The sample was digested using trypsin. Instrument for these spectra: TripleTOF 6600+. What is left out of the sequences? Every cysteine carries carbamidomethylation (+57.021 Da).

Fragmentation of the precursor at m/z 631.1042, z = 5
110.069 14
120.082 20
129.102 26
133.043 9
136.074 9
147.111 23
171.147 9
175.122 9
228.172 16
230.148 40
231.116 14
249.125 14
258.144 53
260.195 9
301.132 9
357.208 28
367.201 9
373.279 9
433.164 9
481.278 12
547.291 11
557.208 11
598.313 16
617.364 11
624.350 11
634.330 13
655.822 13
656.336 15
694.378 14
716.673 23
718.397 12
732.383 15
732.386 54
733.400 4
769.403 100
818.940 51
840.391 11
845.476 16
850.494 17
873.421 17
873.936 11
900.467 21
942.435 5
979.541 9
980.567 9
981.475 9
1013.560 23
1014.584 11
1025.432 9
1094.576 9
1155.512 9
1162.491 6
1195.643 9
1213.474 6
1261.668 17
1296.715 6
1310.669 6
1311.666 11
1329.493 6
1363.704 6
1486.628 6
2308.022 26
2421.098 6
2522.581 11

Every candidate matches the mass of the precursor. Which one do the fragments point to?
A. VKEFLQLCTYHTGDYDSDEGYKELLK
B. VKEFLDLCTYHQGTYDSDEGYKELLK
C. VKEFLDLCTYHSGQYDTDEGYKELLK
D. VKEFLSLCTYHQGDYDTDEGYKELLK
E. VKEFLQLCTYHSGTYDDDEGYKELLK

VKEFLDLCTYHSGQYDTDEGYKELLK, listed as C.

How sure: 0.99
Peaks accounted for: 147.11 [y1]; 260.20 [y2]; 373.28 [y3]; 850.49 [y7]; 979.54 [y8]; 1094.58 [y9]; 1195.64 [y10]; 598.31 [y10++]; 1310.67 [y11]; 655.82 [y11++]; 873.42 [y15++]; 228.17 [b2]; 357.21 [b3]; 617.36 [b5]; 732.39 [b6]; 845.48 [b7]; 129.10 [y1-H2O]; 481.28 [y8-H2O++]; 110.07 [imm(H)]; 120.08 [imm(F)]; 133.04 [imm(C(cam))]; 136.07 [imm(Y)]